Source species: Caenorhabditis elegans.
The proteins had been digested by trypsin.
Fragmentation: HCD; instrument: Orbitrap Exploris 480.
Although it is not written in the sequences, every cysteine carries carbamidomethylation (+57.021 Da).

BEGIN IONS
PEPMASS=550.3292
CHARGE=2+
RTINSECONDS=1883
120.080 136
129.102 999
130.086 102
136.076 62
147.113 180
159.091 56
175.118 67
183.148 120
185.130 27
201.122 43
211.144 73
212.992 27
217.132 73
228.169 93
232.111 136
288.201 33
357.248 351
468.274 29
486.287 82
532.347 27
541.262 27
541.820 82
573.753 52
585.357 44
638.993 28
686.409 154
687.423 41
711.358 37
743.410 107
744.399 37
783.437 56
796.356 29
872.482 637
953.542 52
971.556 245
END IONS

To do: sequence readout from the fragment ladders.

Given a precursor m/z of 550.3292 and a charge of 2+, the neutral mass equals 1098.644 Da.

y series, read from the C-terminus, beginning at water plus a proton (19.018):
y1 147.113: +128.095 = K
y3 357.248: +210.135 = a mass that would fit L/I + P
y4 486.287: +129.039 = E
y5 585.357: +99.070 = V
y6 686.409: +101.052 = T
y7 872.482: +186.073 = W
y8 971.556: +99.074 = V
Gap between the last y ion and the whole peptide (MH+): 128.10 = K

The b-ion series, read from the N-terminus, with a start of 1.007 (one proton):
b2 228.169: +227.162 = a mass that would fit K + V
b? 743.410: +515.241 = a gap (residues unknown)
b? 953.542: +210.132 = a mass that would fit L/I + P
MH+ less water exceeds the last b ion by 128.10, corresponding to K

That gives KVWTVE{210.132}K; these steps do not settle the rest.

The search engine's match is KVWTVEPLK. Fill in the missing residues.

210.132 Da is PL, whose residues add up to 210.137.
Its calculated mass is 1098.644 Da, and the precursor gives 1098.644.

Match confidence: 0.99
Fragment assignments: y1 147.113 | y3 357.248 | y4 486.287 | y5 585.357 | y6 686.409 | y7 872.482 | y8 971.556 | b2 228.169 | b6 743.410 | b8 953.542 | y1-18 129.102 | y1-17 130.086 | y4-18 468.274 | b2-17 211.144 | p-17^2 541.820 | TV internal 201.122 | imm. W 159.091